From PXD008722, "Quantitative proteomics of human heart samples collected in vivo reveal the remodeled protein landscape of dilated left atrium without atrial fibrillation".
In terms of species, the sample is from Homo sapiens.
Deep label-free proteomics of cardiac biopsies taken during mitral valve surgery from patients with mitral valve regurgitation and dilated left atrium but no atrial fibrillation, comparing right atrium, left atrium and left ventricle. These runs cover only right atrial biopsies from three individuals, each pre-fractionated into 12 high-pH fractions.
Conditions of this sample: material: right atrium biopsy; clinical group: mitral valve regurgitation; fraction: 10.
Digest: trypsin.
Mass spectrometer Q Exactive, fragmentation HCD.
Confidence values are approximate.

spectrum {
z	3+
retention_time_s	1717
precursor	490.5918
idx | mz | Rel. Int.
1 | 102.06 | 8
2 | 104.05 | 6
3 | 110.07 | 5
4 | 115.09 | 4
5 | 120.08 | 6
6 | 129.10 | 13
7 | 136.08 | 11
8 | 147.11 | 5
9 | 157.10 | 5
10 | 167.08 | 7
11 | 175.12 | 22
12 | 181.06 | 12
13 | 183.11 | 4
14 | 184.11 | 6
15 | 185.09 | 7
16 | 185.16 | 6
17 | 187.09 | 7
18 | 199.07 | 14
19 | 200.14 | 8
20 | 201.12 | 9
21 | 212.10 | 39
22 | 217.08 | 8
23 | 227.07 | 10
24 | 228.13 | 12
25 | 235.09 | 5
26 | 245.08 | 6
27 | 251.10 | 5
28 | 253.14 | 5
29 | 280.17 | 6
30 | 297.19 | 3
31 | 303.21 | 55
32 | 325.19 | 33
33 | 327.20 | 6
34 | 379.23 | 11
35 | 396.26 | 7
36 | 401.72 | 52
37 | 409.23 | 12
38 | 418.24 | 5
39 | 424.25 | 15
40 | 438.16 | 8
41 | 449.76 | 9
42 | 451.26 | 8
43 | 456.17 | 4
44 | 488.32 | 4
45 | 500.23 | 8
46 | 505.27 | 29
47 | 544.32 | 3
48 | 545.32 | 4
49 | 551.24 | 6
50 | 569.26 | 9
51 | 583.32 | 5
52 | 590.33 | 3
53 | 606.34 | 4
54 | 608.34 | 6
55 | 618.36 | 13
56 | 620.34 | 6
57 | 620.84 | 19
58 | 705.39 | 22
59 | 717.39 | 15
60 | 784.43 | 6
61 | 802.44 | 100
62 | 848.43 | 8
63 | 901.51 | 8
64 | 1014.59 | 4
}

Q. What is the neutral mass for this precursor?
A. A neutral mass of 1468.754 Da follows from (m/z − 1.00728) × 3.

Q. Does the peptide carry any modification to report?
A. Yes, report deamidation on N11.

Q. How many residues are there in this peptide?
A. 13 amino acid residues.

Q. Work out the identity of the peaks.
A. y1+ at 175.12; y2+ at 303.21; y3+ at 418.24; y4+ at 505.27; y4++ at 253.14; y5+ at 618.36; y6+ at 705.39; y7+ at 802.44; y7++ at 401.72; y8+ at 901.51; y8++ at 451.26; y9+ at 1014.59; y11+++ at 409.23; b2+ at 245.08; b4+ at 456.17; b5+ at 569.26; y7-H2O+ at 784.43; b2-H2O+ at 227.07; b4-H2O+ at 438.16; b5-H2O+ at 551.24; a1+ at 102.06; a2+ at 217.08; internal PS-CO at 157.10; internal PS-H2O at 167.08; internal SI-H2O at 183.11; internal PN-CO at 184.11; internal PS at 185.09; internal NL-CO at 200.14; internal SI at 201.12; internal PN at 212.10; internal NL at 228.13; internal PNL at 325.19; internal NLV at 327.20; internal PNLV at 424.25; internal PSISN[+0.9840] at 500.23; internal PNLVPS at 608.34

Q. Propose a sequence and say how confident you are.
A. EDPNLVPSISN[+0.9840]KR
How sure: near certain, 99%
Other possibilities: none in contention